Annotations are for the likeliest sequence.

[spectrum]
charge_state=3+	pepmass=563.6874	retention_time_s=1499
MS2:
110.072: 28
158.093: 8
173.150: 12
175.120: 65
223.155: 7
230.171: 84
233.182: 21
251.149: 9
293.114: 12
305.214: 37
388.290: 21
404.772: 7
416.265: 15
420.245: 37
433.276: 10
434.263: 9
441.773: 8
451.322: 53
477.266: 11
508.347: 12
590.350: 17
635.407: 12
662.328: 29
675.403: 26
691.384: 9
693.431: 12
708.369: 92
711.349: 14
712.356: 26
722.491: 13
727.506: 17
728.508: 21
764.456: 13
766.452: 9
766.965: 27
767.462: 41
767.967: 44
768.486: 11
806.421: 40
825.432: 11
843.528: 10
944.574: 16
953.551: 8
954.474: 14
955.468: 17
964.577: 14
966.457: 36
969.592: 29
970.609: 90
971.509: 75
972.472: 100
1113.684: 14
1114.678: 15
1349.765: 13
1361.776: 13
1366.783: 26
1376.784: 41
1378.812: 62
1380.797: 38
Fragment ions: y1 = 451.32 | y6(2+) = 635.41 | b1 = 420.25 | b2 = 477.27 | b3 = 590.35 | b5 = 806.42 | intact tag = 305.21
Peptide call: [TMTpro]-DGITDK[TMTpro]K[TMTpro] (high)
Modifications: a TMTpro tag on the N-terminus, a TMTpro tag on K6 and a TMTpro tag on K7 | Formula: C56[13C]21H132N12[15N]6O22 | Matched intensity: 13% | Cleavages seen: 5 of 6 | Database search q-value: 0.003 | Source protein: Adhesion G protein-coupled receptor B1 (Adgrb1, Q3UHD1) | Neutral mass: 1688.040 Da | Residues the ladder does not order: T4-D5

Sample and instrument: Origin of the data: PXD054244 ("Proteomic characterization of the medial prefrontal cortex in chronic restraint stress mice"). Sampled organism(s): Mus musculus. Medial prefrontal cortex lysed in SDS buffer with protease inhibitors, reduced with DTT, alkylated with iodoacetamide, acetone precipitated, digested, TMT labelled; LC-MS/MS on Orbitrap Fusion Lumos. Recorded for this sample: material: medial prefrontal cortex. The proteins had been digested by trypsin. Spectrometer: Orbitrap Fusion Lumos.